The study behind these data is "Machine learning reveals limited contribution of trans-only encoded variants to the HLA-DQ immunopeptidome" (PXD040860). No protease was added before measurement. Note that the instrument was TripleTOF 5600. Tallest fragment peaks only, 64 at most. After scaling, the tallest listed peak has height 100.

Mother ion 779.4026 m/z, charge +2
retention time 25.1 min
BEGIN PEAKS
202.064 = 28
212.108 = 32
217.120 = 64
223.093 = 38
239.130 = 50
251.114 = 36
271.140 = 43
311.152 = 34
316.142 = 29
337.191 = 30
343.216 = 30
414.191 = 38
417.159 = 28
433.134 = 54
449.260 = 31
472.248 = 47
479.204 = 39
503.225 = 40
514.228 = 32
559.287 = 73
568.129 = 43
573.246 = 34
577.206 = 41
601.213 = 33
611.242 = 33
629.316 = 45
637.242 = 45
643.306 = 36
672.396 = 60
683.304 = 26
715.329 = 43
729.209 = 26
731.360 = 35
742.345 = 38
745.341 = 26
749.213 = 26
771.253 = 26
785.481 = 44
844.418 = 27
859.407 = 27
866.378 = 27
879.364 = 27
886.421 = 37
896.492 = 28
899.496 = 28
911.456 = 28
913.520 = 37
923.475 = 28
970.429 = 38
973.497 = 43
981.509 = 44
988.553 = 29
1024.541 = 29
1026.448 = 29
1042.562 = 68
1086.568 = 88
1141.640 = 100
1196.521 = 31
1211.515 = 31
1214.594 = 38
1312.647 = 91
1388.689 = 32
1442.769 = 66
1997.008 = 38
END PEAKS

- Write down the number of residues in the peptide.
  It contains 14 residues.

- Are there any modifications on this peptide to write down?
  No reportable modification.

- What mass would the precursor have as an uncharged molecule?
  Mass (neutral) 1556.791 Da, computed as (m/z − 1.00728) × 2.

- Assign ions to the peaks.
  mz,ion
343.22,y3 +RAP
472.25,y4 +E
559.29,y5 +S
672.40,y6 +L
785.48,y7 +L
913.52,y8 +Q
1042.56,y9 +E
1141.64,y10 +V
417.16,b4
886.42,b8
1086.57,b10 +LS
1442.77,b13 +ERA
896.49,y8-NH3
1024.54,y9-H2O
981.51,b9-H2O

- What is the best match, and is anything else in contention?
  SEAEVEQLLSERAP [0.90]

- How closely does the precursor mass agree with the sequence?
  The calculated m/z equals 779.3914; accordingly, the error equals +14.4 ppm.

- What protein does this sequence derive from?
  Legumain (LGMN, Q99538), residues 359 to 372.

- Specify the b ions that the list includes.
  b4, b8, b10 and b13.

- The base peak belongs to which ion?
  m/z 1141.640 represents y10, namely the last 10 residues (VEQLLSERAP), charge 1+.